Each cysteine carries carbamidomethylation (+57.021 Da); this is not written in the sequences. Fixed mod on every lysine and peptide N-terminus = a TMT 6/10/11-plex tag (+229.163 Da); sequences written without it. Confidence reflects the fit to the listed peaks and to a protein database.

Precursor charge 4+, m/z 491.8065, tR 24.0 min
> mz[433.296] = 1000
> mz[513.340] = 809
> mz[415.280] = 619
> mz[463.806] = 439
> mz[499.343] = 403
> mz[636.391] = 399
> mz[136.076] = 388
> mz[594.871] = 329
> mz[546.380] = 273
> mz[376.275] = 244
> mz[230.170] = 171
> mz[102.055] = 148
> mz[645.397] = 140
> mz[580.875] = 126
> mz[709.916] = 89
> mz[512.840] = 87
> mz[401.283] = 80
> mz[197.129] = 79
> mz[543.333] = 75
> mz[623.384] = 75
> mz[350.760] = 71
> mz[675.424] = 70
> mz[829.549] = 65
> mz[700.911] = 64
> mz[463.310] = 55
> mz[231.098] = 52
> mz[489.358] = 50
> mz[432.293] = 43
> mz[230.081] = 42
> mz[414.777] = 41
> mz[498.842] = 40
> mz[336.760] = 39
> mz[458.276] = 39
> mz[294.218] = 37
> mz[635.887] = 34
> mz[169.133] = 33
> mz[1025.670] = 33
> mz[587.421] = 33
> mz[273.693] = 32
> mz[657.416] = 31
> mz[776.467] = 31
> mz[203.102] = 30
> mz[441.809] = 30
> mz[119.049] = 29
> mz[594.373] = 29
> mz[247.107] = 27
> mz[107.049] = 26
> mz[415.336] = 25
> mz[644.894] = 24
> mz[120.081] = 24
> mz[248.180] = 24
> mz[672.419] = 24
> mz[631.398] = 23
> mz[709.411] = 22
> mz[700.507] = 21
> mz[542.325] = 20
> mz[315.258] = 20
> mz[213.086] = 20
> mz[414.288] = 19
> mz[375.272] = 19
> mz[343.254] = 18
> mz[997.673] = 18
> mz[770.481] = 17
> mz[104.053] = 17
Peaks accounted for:
immonium E: 102.06
immonium Y: 136.08
internal PV-28: 169.13
internal PV: 197.13
internal TE-28: 203.10
internal TE-18: 213.09
tag ion: 230.17
internal TE: 231.10
y3^2+: 273.69
b1^2+: 294.22
b2^2+: 350.76
y1: 376.28
b3^2+: 415.28
y2: 433.30
b4^2+: 463.81
b5^2+: 513.34
y3: 546.38
b1: 587.42
b6^2+: 594.87
b7-18^2+: 636.39
b7^2+: 645.40
y4-18: 657.42
y4: 675.42
b2: 700.51
b8-18^2+: 700.91
b8^2+: 709.92
y5: 776.47
b3: 829.55
a5: 997.67
b5: 1025.67
Hits:
  KLEPVYTELGK: 0.99
PTMs: only the fixed ones | Elemental formula: C83[13C]12H157N16[15N]3O24 | Error: +0.3 ppm | Backbone bonds with an ion: 10 of 10 | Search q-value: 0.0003 | Neutral mass: 1963.197 Da | Order not fixed by the main ion series: none

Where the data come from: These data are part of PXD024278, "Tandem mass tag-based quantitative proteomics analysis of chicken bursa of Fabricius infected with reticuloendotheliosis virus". Biological source: Gallus gallus. Sample details: strain: specific-pathogen-free chicken; material: bursa of Fabricius; fraction: 5. The digest was prepared with trypsin. For these measurements the instrument was Q Exactive Plus and fragmentation was done by HCD.